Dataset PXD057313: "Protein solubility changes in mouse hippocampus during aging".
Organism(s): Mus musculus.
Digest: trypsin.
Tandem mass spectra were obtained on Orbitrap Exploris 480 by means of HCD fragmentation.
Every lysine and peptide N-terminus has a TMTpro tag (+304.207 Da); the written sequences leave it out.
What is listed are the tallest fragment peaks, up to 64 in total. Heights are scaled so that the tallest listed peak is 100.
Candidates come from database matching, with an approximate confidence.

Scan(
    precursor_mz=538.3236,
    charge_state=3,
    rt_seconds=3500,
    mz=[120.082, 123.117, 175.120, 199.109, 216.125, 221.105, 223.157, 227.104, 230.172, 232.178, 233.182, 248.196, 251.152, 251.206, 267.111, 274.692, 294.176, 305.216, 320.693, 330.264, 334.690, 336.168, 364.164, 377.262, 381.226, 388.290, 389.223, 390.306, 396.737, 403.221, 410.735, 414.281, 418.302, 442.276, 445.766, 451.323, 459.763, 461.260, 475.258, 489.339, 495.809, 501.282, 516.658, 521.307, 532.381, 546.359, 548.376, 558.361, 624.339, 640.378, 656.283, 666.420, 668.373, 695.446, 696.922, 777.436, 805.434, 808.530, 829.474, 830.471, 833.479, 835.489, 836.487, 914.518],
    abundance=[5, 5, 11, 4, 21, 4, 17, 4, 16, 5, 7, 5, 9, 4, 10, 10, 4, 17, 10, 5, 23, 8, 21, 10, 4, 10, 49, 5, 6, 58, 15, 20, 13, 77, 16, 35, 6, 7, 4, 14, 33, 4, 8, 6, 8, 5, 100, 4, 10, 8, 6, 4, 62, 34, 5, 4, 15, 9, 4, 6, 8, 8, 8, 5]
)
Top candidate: HPEHIFPK, probability 0.99
Mods: only the fixed ones | Formula: C64[13C]14H119N15[15N]4O17 | Theoretical neutral mass: 1611.9382 Da | Mass error: +6.6 ppm | Intensity explained: 58% | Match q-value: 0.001 | Protein's organism: Mus musculus
Fragment annotation:
imm(F) 120.082
internal PE-CO 199.109
internal HI-CO 223.157
internal PE 227.104
internal HI 251.152
internal EH 267.111
y2++ 274.692
whole tag 305.216
b3++ 334.690
internal PEH 364.164
b4++ 403.221
a1 414.281
b1 442.276
y1 451.323
b5++ 459.763
y2 548.376
a3 640.378
b3 668.373
y3 695.446
a4 777.436
b4 805.434
y4 808.530